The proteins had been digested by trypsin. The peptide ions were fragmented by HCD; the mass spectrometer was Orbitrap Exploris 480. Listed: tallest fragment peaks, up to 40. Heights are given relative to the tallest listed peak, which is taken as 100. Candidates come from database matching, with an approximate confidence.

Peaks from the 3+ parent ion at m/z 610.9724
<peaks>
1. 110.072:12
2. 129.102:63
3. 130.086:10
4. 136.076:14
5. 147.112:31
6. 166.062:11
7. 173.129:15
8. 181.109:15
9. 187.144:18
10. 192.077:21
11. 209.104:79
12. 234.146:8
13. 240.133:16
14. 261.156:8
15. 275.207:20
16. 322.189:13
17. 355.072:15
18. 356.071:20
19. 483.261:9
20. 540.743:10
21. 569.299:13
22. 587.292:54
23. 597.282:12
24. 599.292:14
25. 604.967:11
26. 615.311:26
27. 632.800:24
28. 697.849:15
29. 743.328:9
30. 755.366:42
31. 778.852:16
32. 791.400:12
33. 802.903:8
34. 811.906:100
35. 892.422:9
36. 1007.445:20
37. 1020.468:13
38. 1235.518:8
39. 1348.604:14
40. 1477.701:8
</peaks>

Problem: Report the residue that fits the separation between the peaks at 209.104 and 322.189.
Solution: Delta = 113.085; match: leucine or isoleucine (L/I) (residue mass 113.084).

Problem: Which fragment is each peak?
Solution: 811.906 -> y13++, 209.104 -> b2, 129.102 -> y1-H2O, 587.292 -> y14+++, 755.366 -> y12++, 147.112 -> y1, 632.800 -> b11++, 275.207 -> y2, 778.852 -> b13++, 181.109 -> a2, 697.849 -> y11++, 136.076 -> imm Y, 322.189 -> b3, 569.299 -> y9++, 597.282 -> b10++, 110.072 -> imm H, 604.967 -> p-H2O+++, 540.743 -> b9++, 130.086 -> y1-NH3, 802.903 -> y13-H2O++

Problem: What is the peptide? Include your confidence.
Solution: AHLDQEDRDLAYEKK
Estimated confidence: very high